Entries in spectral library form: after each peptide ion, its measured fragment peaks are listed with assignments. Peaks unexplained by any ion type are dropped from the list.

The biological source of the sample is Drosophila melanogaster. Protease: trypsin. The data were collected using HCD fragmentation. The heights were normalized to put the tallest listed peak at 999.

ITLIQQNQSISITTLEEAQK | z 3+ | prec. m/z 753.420
101.0718 234 imm(Q)
102.0559 148 imm(E)
129.1030 999 y1-H2O
130.0870 278 y1-NH3
147.1135 519 y1
187.1450 225 a2
197.1293 209 b2-H2O
215.1398 381 b2
258.1452 181 y2-NH3
310.2130 530 b3-H2O
328.2241 295 b3
413.3127 146 a4
441.3080 208 b4
475.2542 226 y4
604.2972 378 y5
717.3807 216 y6
818.4279 513 y7
919.4758 710 y8
939.5303 147 b8
1009.5435 165 b9-NH3
1032.5599 248 y9
1119.5935 757 y10
Conf.: 0.99

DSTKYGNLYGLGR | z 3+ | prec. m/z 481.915
136.0764 761 imm(Y)
158.0930 102 y1-NH3
175.0719 78 a2
175.1199 279 y1
228.1351 188 internal GLG
232.1411 87 y2
345.2256 109 y3
385.2193 75 y4-NH3
402.2476 999 y4
565.3123 389 y5
766.3376 138 b7
879.4257 65 b8
Conf.: 0.99

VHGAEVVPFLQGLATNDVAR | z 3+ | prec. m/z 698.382
101.0719 107 imm(Q)
110.0721 308 imm(H)
120.0816 198 imm(F)
175.1197 230 y1
186.0883 65 internal QG
217.1354 125 internal PF-CO
237.1363 100 b2
242.1508 87 internal LQ
245.1297 214 internal PF
345.2253 151 y3
358.2145 117 internal PFL
395.2183 80 b8^2
486.2733 104 internal PFLQ
494.2371 108 b5
574.2966 98 y5
593.3063 335 b6
664.3820 109 a7
675.3445 367 y6
692.3763 999 b7
746.3827 669 y7
859.4641 153 y8
916.4893 719 y9
936.4965 318 b9
1027.5216 115 y10-NH3
1044.5469 321 y10
1049.5833 128 b10
1157.6260 80 y11
Conf.: 0.99

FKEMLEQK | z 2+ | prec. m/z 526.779
101.0718 31 imm(Q)
120.0816 210 imm(F)
129.1030 999 y1-H2O
130.0869 79 y1-NH3
147.1135 139 y1
257.1620 69 y2-H2O
258.1461 132 y2-NH3
258.1609 19 b2-H2O
259.1460 31 b2-NH3
275.1727 100 y2
276.1715 93 b2
356.1651 27 internal EML-H2O
371.1948 19 internal LEQ
374.1758 25 internal EML
386.2045 66 y3-H2O
404.2158 45 y3
405.2152 79 b3
453.2422 50 y7^2
503.2186 27 internal EMLE
517.3002 76 y4
648.3416 122 y5
759.3759 86 y6-H2O
777.3851 386 y6
905.4854 39 y7
Conf.: 0.99